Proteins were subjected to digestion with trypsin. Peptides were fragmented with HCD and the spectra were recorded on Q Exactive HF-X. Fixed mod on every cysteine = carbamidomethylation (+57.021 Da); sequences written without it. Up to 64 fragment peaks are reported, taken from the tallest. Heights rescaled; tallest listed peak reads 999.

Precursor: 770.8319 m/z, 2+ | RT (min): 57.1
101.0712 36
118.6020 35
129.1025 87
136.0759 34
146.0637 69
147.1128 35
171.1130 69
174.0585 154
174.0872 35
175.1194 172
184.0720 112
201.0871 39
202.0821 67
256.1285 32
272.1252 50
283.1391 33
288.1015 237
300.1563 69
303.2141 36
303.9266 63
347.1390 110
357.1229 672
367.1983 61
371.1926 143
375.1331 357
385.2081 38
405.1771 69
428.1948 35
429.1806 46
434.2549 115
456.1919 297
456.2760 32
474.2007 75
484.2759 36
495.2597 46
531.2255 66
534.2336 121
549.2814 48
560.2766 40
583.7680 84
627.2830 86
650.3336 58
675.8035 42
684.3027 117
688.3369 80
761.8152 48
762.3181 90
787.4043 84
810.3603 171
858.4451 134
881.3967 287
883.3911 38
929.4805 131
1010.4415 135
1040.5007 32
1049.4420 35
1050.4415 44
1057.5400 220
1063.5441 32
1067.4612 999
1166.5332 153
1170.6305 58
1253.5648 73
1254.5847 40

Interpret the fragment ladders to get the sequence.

The precursor's neutral mass is 1539.649 Da, given m/z 770.8319 and charge 2+.

y series, reading in from the C-terminus, initial value water plus a proton (19.018):
y1 175.1194: +156.1016 = R
y2 303.2141: +128.0947 = K
y3 434.2549: +131.0408 = M
y4 549.2814: +115.0265 = D
y5 650.3336: +101.0522 = T
y6 810.3603: +160.0267 = C(+57.02)
y7 881.3967: +71.0364 = A
y8 1010.4415: +129.0448 = E
y9 1067.4612: +57.0197 = G
y10 1166.5332: +99.0720 = V
y11 1253.5648: +87.0316 = S
Whole peptide (MH+) minus the last y ion: 287.09 = an open gap

From the N-terminus, the b series, with one proton (1.007) as its origin:
b1 174.0585: +173.0512 = M with the terminal +42.01
b2 288.1015: +114.0430 = N
b3 375.1331: +87.0316 = S
b4 474.2007: +99.0676 = V
b5 531.2255: +57.0248 = G

The spectrum matches [+42.0106]-MNSVGEACTDMKR, whose calculated mass is 1539.648 Da.

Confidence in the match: 99%
Identified fragments: a1 (146.06), b1 (174.06), int. NS-CO (174.09), y1 (175.12), int. NS-H2O (184.07), int. EA (201.09), int. NS (202.08), b2 (288.10), y2 (303.21), a3 (347.14), b3-H2O (357.12), b3 (375.13), y3 (434.25), b4-H2O (456.19), b4 (474.20), b5 (531.23), y9++ (534.23), y4 (549.28), y10++ (583.77), y11++ (627.28), y5 (650.33), y12++ (684.30), precursor-NH3++ (762.32), y6 (810.36), y7 (881.40), y8 (1010.44), y9-H2O (1049.44), y9-NH3 (1050.44), y9 (1067.46), y10 (1166.53), y11 (1253.56)